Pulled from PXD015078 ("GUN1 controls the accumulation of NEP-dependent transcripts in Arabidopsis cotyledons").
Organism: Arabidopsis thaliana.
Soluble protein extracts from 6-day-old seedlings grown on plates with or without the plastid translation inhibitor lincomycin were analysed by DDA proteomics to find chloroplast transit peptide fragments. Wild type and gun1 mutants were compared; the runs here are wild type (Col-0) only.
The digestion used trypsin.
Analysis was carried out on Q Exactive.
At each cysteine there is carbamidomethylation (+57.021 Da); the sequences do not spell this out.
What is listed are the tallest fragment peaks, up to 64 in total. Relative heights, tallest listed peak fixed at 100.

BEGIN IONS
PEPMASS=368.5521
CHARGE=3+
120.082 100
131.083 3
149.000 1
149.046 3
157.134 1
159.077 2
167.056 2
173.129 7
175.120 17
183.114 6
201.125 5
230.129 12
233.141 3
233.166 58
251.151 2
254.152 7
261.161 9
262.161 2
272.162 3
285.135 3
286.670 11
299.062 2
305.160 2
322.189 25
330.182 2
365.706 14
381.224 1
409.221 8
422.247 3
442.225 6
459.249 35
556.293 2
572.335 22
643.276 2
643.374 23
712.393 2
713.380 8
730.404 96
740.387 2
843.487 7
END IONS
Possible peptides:
- IFLSALHFR [99%]
Modified residues: none | Calculated monoisotopic mass: 1102.6287 Da | Precursor error: +5.2 ppm | Share of listed intensity explained: 96% | Backbone bonds with an ion: 7 of 8 | Precursor neutral mass: 1102.634 Da | Residues the ladder does not order: I1-F2
Annotation:
  120.08 imm(F)
  131.08 int SA-CO
  159.08 int SA
  173.13 int LS-CO
  175.12 y1
  183.11 int LS-H2O
  201.13 int LS
  230.13 y3²⁺
  233.17 a2
  251.15 int LH
  254.15 int LSA-H2O
  261.16 b2
  272.16 int LSA
  285.14 int HF
  286.67 y4²⁺
  305.16 y2-NH3
  322.19 y2
  365.71 y6²⁺
  409.22 int SALH
  422.25 y7²⁺
  442.23 y3-NH3
  459.25 y3
  572.34 y4
  643.37 y5
  712.39 y6-H2O
  713.38 y6-NH3
  730.40 y6
  843.49 y7